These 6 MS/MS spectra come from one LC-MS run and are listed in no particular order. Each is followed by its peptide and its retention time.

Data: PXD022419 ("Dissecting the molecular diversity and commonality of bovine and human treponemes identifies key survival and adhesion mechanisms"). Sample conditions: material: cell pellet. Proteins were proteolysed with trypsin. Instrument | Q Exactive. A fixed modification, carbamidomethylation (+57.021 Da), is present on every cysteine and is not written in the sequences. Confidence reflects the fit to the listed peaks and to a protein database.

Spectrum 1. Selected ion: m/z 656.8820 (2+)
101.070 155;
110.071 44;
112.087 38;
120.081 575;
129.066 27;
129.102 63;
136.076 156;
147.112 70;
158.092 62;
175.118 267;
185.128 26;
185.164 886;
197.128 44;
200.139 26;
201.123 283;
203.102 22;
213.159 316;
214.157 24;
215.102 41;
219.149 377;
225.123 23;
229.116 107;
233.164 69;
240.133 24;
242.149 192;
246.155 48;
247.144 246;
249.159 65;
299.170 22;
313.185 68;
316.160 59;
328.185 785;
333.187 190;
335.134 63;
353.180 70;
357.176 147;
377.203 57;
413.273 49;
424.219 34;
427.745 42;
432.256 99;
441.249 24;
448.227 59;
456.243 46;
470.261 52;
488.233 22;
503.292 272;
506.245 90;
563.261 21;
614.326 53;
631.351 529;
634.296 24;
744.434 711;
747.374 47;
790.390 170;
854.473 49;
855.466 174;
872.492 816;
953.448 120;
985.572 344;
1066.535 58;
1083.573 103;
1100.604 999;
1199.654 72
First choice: IVDIQLQAVSAR
P(correct): 0.99
Ions assigned: {"101.070": "Imm-Q", "112.087": "Imm-R-NH3", "158.092": "y1-NH3", "175.118": "y1", "185.164": "a2", "201.123": "DI-CO internal", "213.159": "b2", "215.102": "VD internal", "229.116": "DI internal", "242.149": "IQ internal", "246.155": "y2", "299.170": "QAV internal", "313.185": "LQA internal", "316.160": "y3-NH3", "328.185": "b3", "333.187": "y3", "357.176": "DIQ internal", "427.745": "y8-H2O 2+", "432.256": "y4", "456.243": "VDIQ internal", "470.261": "DIQL internal", "503.292": "y5", "614.326": "y6-NH3", "631.351": "y6", "744.434": "y7", "855.466": "y8-NH3", "872.492": "y8", "985.572": "y9", "1083.573": "y10-NH3", "1100.604": "y10"}
Probable co-eluting peptide: VFLYGNIETEK, 2+, precursor 656.84. Ions: y1 147.112, b2 247.144, y3 377.203, y4 506.245, y7 790.390, y8 953.448, y9 1066.535
Recorded at 52.2 min

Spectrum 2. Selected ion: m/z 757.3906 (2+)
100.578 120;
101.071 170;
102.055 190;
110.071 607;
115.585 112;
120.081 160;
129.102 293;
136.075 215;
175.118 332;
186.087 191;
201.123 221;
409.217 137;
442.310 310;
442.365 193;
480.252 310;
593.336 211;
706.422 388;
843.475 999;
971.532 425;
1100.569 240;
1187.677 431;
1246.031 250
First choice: LDNAEQHLLAAYR
P(correct): 0.99
Ions assigned: {"101.071": "Imm-Q", "102.055": "Imm-E", "110.071": "Imm-H", "136.075": "Imm-Y", "175.118": "y1", "186.087": "NA internal", "201.123": "a2", "409.217": "y3", "480.252": "y4", "593.336": "y5", "706.422": "y6", "843.475": "y7", "971.532": "y8", "1100.569": "y9"}
Recorded at 47.0 min

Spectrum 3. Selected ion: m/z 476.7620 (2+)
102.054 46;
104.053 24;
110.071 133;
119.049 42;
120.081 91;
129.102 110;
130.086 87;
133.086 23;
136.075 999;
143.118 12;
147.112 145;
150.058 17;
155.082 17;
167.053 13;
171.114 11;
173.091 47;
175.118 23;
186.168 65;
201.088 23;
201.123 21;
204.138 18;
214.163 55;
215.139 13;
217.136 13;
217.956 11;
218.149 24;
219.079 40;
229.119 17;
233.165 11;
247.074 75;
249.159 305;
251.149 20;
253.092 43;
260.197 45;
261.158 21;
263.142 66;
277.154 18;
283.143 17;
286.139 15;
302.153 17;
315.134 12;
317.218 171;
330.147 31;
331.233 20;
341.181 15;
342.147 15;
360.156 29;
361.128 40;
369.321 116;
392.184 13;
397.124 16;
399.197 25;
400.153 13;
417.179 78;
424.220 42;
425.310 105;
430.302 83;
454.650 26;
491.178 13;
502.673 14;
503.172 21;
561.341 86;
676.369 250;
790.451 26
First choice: YIDMIGLK
P(correct): 0.99
Ions assigned: {"104.053": "Imm-M", "129.102": "y1-H2O", "130.086": "y1-NH3", "136.075": "Imm-Y", "143.118": "IG-CO internal", "147.112": "y1", "171.114": "IG internal", "201.123": "ID-CO internal", "219.079": "DM-CO internal", "229.119": "ID internal", "247.074": "DM internal", "249.159": "a2", "260.197": "y2", "277.154": "b2", "302.153": "MIG internal", "317.218": "y3", "360.156": "IDM internal", "392.184": "b3", "417.179": "DMIG internal", "430.302": "y4", "561.341": "y5", "676.369": "y6"}
Recorded at 54.8 min

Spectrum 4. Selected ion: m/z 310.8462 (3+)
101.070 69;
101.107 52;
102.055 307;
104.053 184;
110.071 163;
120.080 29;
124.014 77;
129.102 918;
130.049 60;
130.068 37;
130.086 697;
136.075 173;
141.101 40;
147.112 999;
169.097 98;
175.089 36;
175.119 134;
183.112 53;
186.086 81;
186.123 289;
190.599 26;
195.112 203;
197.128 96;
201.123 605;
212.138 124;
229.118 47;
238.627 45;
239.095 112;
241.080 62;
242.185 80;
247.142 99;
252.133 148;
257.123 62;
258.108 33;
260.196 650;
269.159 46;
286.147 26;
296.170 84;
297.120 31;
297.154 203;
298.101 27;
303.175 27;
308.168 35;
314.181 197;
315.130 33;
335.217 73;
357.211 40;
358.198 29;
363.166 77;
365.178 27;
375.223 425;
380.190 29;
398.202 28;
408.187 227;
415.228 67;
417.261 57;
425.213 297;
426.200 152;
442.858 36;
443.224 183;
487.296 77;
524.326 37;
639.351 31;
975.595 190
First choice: KGQEIDLK
P(correct): 0.99
Ions assigned: {"101.070": "Imm-Q", "101.107": "a1", "102.055": "Imm-E", "129.102": "y1-H2O", "130.086": "y1-NH3", "147.112": "y1", "169.097": "b2-NH3", "186.086": "GQ internal", "186.123": "b2", "201.123": "ID-CO internal", "229.118": "ID internal", "242.185": "y2-H2O", "258.108": "QE internal", "260.196": "y2", "296.170": "b3-H2O", "297.120": "GQE-H2O internal", "297.154": "b3-NH3", "314.181": "b3", "315.130": "GQE internal", "357.211": "y3-H2O", "358.198": "y3-NH3", "375.223": "y3", "415.228": "a4", "425.213": "b4-H2O", "426.200": "b4-NH3", "443.224": "b4"}
Recorded at 24.1 min

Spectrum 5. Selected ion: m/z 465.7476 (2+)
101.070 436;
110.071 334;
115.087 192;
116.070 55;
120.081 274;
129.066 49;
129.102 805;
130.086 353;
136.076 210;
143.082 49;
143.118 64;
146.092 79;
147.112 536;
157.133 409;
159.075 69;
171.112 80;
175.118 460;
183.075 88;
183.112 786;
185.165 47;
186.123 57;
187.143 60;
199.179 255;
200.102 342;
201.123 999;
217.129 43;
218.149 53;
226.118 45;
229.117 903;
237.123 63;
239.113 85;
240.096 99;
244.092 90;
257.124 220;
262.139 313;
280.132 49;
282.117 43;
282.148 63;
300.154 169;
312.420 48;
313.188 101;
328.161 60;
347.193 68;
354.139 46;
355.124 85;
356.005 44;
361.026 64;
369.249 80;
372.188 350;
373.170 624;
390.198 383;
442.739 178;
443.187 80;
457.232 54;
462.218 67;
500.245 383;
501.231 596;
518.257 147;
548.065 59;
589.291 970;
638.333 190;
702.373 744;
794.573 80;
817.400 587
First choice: LDLAQQDK
P(correct): 0.99
Ions assigned: {"101.070": "Imm-Q", "129.102": "y1-H2O", "130.086": "y1-NH3", "147.112": "y1", "200.102": "AQ internal", "201.123": "a2", "229.117": "b2", "244.092": "QD internal", "257.124": "QQ internal", "262.139": "y2", "300.154": "DLA internal", "313.188": "LAQ internal", "328.161": "AQQ internal", "372.188": "y3-H2O", "373.170": "y3-NH3", "390.198": "y3", "443.187": "AQQD internal", "457.232": "prec-NH3 2+", "500.245": "y4-H2O", "501.231": "y4-NH3", "518.257": "y4", "589.291": "y5", "702.373": "y6", "817.400": "y7"}
Recorded at 30.0 min

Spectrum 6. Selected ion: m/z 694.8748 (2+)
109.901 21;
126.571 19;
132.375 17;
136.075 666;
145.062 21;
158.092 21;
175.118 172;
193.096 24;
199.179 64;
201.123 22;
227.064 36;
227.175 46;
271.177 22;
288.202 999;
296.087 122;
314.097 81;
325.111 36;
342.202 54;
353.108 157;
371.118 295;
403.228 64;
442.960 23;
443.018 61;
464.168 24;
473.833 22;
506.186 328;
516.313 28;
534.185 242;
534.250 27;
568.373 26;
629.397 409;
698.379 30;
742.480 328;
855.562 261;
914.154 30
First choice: [-17.0265]-QDSGYLILLDIR
P(correct): 0.99
Ions assigned: {"136.075": "Imm-Y", "145.062": "SG internal", "158.092": "y1-NH3", "175.118": "y1", "199.179": "LI-CO internal", "227.064": "b2", "227.175": "LI internal", "271.177": "y2-NH3", "288.202": "y2", "296.087": "b3-H2O", "314.097": "b3", "342.202": "LLD internal", "353.108": "b4-H2O", "371.118": "b4", "403.228": "y3", "506.186": "a5", "516.313": "y4", "534.185": "b5", "629.397": "y5", "742.480": "y6", "855.562": "y7"}
Recorded at 88.7 min